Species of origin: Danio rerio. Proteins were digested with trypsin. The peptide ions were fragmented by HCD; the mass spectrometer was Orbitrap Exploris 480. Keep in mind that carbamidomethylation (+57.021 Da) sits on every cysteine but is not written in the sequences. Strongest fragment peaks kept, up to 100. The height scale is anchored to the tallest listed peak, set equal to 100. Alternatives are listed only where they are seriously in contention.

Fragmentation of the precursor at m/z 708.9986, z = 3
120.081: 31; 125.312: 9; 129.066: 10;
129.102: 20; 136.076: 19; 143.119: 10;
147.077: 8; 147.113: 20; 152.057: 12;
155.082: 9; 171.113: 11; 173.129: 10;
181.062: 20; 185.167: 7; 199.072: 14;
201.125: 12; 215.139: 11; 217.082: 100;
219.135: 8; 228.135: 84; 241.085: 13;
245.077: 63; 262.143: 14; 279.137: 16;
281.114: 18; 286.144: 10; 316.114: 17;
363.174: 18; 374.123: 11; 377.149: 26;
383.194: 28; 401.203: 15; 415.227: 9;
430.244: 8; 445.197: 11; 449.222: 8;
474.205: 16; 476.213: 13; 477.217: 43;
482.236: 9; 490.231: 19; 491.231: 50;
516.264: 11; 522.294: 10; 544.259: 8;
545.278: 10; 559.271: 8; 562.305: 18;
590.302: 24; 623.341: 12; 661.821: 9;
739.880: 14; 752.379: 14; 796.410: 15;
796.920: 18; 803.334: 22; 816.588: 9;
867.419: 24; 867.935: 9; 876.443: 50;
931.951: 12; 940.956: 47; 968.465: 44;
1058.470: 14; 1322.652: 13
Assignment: DEECLRPGTVTDETFLDK
P(correct): 0.99
Modifications: only the fixed ones
Mass error: +2.8 ppm
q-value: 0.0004
Termini: one end was not made by the enzyme
Residues whose order the peaks leave open: D1-E2, P7-T9, F15-L16
Labelled peaks:
y1 147.113
y2 262.143
y4 522.294
y5 623.341
y6 752.379
y7 867.419
y8 968.465
y12 1322.652
y12++ 661.821
y13++ 739.880
y14++ 796.410
y15++ 876.443
y16++ 940.956
b2 245.077
b3 374.123
b6 803.334
b9 1058.470
y1-H2O 129.102
y8-NH3++ 476.213
y15-NH3++ 867.935
y16-H2O++ 931.951
a2 217.082
internal-PG 155.082
internal-TV-CO 173.129
internal-TV 201.125
internal-VTDE 445.197
internal-ECLR 559.271
imm(F) 120.081